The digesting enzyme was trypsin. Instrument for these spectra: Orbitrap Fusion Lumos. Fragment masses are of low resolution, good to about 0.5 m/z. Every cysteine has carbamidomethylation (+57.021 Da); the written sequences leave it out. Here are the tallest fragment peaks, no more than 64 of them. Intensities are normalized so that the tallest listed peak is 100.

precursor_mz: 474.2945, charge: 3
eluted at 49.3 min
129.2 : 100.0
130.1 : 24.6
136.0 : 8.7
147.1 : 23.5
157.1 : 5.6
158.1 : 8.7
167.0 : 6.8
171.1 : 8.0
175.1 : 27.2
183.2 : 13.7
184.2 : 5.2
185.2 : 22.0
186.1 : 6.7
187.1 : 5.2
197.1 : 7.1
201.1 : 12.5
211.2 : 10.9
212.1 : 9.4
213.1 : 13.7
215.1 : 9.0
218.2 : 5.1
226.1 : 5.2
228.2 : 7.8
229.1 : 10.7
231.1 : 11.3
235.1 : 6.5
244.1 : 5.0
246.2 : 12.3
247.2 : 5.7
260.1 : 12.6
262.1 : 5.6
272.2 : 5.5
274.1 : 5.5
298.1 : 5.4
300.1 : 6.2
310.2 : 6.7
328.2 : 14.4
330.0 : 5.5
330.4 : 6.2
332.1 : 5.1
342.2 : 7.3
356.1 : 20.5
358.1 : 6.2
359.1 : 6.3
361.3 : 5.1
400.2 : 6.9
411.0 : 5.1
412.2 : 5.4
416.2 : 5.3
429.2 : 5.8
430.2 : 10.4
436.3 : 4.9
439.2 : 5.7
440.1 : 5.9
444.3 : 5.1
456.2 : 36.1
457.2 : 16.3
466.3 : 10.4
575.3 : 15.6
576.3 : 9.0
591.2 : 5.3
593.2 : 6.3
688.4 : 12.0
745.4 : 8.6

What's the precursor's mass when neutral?
The value is 1419.862 Da, the product of (m/z − 1.00728) and 3.

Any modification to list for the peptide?
No, none.

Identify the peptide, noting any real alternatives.
MKIVEVKHPLVK
Match confidence: 0.99

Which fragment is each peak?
{"147.1": "y1", "246.2": "y2", "359.1": "y3", "456.2": "y4", "593.2": "y5", "361.3": "y6^2", "260.1": "b2", "129.2": "y1-18", "575.3": "y5-18", "229.1": "y2-17 or y4^2"}